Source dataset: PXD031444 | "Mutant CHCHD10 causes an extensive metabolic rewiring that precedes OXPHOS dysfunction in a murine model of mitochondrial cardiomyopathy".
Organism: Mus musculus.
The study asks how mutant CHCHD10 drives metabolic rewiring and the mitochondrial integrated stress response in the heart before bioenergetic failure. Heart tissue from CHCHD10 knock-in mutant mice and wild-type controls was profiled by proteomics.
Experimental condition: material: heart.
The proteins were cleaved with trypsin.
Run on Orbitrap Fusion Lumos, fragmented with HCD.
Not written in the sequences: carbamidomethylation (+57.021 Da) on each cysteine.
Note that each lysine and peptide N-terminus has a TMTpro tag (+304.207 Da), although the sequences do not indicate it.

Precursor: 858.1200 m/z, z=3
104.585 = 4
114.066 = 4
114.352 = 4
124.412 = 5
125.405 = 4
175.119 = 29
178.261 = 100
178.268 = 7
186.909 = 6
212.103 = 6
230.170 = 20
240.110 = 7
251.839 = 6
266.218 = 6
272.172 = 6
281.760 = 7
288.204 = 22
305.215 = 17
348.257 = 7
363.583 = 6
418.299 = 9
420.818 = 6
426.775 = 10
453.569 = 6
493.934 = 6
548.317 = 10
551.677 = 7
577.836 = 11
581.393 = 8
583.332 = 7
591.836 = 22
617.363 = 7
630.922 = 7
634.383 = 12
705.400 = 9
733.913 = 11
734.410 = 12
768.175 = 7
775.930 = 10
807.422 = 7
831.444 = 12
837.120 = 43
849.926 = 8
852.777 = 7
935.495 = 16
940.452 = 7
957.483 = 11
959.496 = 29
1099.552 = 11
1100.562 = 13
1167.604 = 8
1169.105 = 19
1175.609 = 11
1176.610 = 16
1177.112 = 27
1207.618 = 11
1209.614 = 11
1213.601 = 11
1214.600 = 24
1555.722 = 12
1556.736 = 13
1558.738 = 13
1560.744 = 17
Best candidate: KDENSINGM[Oxidation]PNMTVELR, probability 0.98
Formula: C95[13C]14H184N26[15N]4O36S2 | Error: +3.9 ppm | Intensity explained: 27% | Backbone bonds with an ion: 9 of 16 | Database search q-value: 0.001 | Protein: Glycogen debranching enzyme (Agl, F8VPN4) | Residues whose order the peaks leave open: K1-D2, E3-N4, I6-N7, P10-M12, T13-E15
Peak labels: y1 (175.119) | y2 (288.204) | intact tag (305.215) | b2++ (426.775) | b4++ (548.317) | b5++ (591.836) | y5 (617.363) | b7++ (705.400) | b8++ (733.913) | b8++ iso1 (734.410) | b9++ (807.422) | y8 (959.496) | y10-CH4SO (1099.552) | y10-CH4SO iso1 (1100.562) | y11-CH4SO (1213.601)